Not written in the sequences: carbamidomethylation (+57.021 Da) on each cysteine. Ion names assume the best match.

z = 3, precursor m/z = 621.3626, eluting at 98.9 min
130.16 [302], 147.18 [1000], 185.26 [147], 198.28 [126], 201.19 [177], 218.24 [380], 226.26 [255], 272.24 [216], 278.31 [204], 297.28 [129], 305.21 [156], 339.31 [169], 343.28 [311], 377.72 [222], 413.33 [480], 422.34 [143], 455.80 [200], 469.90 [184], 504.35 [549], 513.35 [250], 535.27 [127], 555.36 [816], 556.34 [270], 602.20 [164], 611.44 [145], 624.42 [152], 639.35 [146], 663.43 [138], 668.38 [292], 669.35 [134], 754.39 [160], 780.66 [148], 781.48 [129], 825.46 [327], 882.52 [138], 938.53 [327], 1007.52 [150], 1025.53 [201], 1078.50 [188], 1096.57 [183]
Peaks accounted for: 198.28 -> b3-H2O; 272.24 -> y2; 278.31 -> y5 2+; 297.28 -> b4-H2O; 343.28 -> y3; 555.36 -> y5; 556.34 -> y5 isotope; 624.42 -> b7-H2O; 668.38 -> y6; 669.35 -> y6 isotope; 882.52 -> y8
Assignment: AGSVLTIPLQTLLPDAPR [0.90]
Mods: none | Elemental formula: C84H144N22O25 | Theoretical neutral mass: 1861.0673 Da | Matched intensity: 28% | Bond coverage: 5 of 17 | Precursor neutral mass: 1861.066 Da

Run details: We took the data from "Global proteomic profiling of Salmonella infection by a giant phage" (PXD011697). The sample comes from Salmonella phage SPN3US. Recorded for this sample: material: cells; medium: M9CA medium with glucose. Peptides were produced with trypsin as the protease. Spectra were acquired on Orbitrap Fusion Lumos. The fragment scans are low resolution (about ±0.5 m/z).